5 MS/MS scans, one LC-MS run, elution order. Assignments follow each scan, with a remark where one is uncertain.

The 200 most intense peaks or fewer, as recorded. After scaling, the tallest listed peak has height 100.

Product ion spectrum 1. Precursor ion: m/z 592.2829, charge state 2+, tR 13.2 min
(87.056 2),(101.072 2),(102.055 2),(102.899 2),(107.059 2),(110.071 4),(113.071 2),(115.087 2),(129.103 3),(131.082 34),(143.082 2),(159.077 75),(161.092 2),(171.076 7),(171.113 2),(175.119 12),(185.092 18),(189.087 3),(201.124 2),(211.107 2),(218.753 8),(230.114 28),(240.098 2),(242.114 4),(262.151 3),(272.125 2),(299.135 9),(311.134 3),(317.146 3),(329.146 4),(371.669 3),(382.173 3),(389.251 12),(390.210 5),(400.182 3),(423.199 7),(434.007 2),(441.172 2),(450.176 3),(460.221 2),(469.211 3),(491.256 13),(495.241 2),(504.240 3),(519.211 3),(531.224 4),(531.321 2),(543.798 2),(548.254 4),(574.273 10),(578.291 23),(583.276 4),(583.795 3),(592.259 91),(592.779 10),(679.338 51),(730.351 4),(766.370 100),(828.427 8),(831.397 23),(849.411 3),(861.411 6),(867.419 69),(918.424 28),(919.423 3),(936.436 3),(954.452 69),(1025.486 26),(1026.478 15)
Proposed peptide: SAASTSTSTQSR [99%]
Calculated mass: 1182.5477 Da; Matched intensity: 64%; Bonds covered: 10 of 11
Peak annotations:
175.119 → y1
262.151 → y2
390.210 → y3
491.256 → y4
578.291 → y5
679.338 → y6
766.370 → y7
867.419 → y8
954.452 → y9
1025.486 → y10
159.077 → b2
230.114 → b3
317.146 → b4
849.411 → y8-H2O
936.436 → y9-H2O
469.211 → y9-NH3^2+
504.240 → y10-H2O^2+
299.135 → b4-H2O
400.182 → b5-H2O
131.082 → a2
583.276 → precursor-H2O^2+
115.087 → internal AA-CO
143.082 → internal AA
161.092 → internal ST-CO
171.076 → internal ST-H2O
189.087 → internal ST
101.072 → imm Q

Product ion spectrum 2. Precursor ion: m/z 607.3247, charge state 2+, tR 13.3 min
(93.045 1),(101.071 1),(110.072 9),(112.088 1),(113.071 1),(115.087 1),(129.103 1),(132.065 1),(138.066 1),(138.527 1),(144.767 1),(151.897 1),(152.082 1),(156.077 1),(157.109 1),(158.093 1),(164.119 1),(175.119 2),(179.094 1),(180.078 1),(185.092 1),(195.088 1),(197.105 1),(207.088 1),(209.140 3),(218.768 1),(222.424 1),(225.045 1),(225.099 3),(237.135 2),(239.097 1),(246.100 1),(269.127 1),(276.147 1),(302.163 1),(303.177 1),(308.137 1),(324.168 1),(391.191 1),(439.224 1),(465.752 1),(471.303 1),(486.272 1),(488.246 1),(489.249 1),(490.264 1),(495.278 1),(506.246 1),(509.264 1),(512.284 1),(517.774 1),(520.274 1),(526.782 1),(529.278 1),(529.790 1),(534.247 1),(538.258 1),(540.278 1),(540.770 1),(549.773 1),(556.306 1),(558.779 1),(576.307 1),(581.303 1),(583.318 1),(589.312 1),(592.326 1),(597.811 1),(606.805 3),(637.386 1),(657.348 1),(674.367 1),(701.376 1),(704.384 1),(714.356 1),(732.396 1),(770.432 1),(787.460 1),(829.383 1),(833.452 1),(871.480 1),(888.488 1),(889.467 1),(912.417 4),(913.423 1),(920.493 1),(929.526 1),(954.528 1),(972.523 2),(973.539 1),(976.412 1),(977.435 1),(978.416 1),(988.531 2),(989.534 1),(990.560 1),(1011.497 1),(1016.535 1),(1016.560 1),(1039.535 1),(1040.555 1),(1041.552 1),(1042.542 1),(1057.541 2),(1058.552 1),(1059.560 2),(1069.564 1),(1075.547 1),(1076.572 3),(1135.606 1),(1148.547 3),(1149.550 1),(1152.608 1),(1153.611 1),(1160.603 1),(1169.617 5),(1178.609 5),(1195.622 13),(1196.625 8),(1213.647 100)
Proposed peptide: HSTTLTNRQR [90%]
Calculated mass: 1212.6323 Da; Matched intensity: 62%; Bonds covered: 7 of 9
Peak annotations:
175.119 → y1
303.177 → y2
674.367 → y5
787.460 → y6
888.488 → y7
495.278 → y8^2+
1076.572 → y9
225.099 → b2
540.278 → b5
1039.535 → b9
520.274 → b9^2+
157.109 → y1-H2O
158.093 → y1-NH3
657.348 → y5-NH3
770.432 → y6-NH3
871.480 → y7-NH3
972.523 → y8-NH3
486.272 → y8-H2O^2+
1059.560 → y9-NH3
529.790 → y9-H2O^2+
207.088 → b2-H2O
308.137 → b3-H2O
197.105 → a2
512.284 → a5
1213.647 → precursor
101.071 → imm Q
110.072 → imm H
112.088 → imm R-NH3

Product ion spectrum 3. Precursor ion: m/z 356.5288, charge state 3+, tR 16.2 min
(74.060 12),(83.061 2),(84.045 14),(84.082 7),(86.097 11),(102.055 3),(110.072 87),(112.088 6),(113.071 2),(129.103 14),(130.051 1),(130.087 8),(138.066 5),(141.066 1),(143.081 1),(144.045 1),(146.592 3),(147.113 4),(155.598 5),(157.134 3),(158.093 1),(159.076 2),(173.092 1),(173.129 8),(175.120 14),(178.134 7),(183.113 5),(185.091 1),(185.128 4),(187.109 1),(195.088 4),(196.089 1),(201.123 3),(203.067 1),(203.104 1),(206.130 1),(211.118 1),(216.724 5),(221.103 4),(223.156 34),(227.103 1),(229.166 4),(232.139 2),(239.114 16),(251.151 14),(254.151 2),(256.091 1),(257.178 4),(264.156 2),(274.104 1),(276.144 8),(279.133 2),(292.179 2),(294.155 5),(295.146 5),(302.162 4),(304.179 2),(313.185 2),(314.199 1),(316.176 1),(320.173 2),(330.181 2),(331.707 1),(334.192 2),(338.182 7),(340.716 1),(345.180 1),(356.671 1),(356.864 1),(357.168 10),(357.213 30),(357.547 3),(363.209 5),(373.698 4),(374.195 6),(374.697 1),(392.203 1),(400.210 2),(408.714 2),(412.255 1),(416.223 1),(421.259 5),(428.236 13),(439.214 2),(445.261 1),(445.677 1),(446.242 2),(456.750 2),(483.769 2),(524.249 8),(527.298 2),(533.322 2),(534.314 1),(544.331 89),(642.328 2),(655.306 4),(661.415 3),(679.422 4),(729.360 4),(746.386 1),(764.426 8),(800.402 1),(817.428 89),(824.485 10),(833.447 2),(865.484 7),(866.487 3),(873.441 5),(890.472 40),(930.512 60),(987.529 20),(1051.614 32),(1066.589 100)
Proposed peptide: HIASDVGRGR [99%]
Calculated mass: 1066.5632 Da; Matched intensity: 48%; Bonds covered: 8 of 9
Peak annotations:
175.120 → y1
232.139 → y2
445.261 → y4
544.331 → y5
330.181 → y6^2+
746.386 → y7
373.698 → y7^2+
817.428 → y8
930.512 → y9
251.151 → b2
524.249 → b5
158.093 → y1-NH3
428.236 → y4-NH3
527.298 → y5-NH3
264.156 → y5-NH3^2+
642.328 → y6-NH3
729.360 → y7-NH3
800.402 → y8-NH3
400.210 → y8-H2O^2+
456.750 → y9-H2O^2+
304.179 → b3-H2O
223.156 → a2
141.066 → internal AS-H2O
157.134 → internal IA-CO
159.076 → internal AS
185.128 → internal IA
203.067 → internal SD
256.091 → internal ASD-H2O
274.104 → internal ASD
86.097 → imm L/I
110.072 → imm H
112.088 → imm R-NH3

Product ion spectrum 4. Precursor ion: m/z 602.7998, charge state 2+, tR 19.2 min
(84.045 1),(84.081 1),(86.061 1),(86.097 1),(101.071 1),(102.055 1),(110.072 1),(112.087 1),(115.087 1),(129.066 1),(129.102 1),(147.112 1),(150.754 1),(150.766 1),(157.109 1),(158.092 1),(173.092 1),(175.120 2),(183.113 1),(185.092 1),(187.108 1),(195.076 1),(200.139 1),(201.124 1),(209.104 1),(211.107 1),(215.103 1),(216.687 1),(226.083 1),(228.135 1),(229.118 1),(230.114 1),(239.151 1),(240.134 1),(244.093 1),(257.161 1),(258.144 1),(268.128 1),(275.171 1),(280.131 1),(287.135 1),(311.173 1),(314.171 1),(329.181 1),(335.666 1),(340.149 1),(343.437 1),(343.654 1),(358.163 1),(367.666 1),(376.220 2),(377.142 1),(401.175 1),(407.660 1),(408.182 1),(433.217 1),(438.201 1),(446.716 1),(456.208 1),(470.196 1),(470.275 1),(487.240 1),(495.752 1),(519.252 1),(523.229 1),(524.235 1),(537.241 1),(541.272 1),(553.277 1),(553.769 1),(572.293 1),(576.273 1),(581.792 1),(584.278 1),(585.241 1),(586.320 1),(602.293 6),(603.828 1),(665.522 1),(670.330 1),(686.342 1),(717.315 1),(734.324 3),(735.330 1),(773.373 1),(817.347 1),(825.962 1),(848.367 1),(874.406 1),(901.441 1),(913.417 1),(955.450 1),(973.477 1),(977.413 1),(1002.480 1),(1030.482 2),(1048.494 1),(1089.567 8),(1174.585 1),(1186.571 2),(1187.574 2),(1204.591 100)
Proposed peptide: DVVRSESQER [60%]; or anything else [40%]
Peak annotations:
175.120 → y1
519.252 → y4
495.752 → y8^2+
1089.567 → y9
215.103 → b2
314.171 → b3
470.275 → b4
686.342 → b6
773.373 → b7
901.441 → b8
1030.482 → b9
157.109 → y1-H2O
158.092 → y1-NH3
287.135 → y2-NH3
717.315 → y6-H2O
874.406 → y7-NH3
973.477 → y8-NH3
487.240 → y8-NH3^2+
187.108 → a2
1002.480 → a9
1204.591 → precursor
84.045 → imm E-H2O
101.071 → imm Q
102.055 → imm E
112.087 → imm R-NH3

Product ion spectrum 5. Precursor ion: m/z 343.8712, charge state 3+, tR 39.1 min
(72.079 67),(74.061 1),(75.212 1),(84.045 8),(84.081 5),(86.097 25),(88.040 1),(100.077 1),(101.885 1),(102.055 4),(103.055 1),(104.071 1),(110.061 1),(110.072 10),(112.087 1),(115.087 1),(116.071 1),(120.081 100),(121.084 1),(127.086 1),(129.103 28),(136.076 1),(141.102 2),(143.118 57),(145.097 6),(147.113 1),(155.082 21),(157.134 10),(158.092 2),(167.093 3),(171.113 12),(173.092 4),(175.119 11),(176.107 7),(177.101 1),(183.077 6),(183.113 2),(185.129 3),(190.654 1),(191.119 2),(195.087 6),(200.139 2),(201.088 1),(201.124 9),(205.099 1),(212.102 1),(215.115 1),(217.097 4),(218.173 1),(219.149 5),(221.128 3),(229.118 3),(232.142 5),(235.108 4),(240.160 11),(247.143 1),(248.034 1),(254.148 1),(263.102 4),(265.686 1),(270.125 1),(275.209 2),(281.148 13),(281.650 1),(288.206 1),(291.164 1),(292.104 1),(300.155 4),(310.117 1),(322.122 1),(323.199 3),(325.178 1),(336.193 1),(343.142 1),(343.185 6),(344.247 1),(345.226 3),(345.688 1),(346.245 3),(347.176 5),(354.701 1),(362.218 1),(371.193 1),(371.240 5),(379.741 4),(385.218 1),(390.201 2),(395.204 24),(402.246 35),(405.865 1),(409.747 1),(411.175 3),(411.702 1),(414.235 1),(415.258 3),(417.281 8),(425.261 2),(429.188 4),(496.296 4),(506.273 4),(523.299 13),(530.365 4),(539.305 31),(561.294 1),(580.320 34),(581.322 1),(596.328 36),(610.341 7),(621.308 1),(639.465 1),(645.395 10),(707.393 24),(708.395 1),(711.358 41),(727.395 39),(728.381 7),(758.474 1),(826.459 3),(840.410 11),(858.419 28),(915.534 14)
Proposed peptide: EAALDLAAKK [90%]
Calculated mass: 1028.5866 Da; Matched intensity: 13%; Bonds covered: 8 of 9
Peak annotations:
147.113 → y1
74.061 → y1^2+
275.209 → y2
346.245 → y3
417.281 → y4
530.365 → y5
265.686 → y5^2+
645.395 → y6
323.199 → y6^2+
758.474 → y7
379.741 → y7^2+
415.258 → y8^2+
201.088 → b2
129.103 → y1-H2O
183.077 → b2-H2O
102.055 → a1
173.092 → a2
84.045 → imm E-H2O
84.081 → imm K-NH3
86.097 → imm L/I
88.040 → imm D
Probable second peptide in the scan: EAVFGKYGR, charge 3, m/z 342.85; its peaks: y1 175.119, y2 232.142, b3 300.155, y3 395.204, y4 523.299, y5 580.320, y7 826.459

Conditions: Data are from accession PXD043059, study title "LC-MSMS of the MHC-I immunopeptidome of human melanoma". Taxonomy: Homo sapiens. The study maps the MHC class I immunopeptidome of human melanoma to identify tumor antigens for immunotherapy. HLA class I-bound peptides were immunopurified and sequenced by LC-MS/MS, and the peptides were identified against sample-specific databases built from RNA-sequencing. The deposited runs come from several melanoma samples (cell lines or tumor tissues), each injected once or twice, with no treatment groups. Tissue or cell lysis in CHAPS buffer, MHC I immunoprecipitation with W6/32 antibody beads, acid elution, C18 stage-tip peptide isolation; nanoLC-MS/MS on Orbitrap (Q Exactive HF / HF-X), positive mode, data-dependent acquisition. Experimental condition: extract: MHC class I immunoprecipitated peptides. Proteolytic digestion was not part of the sample preparation.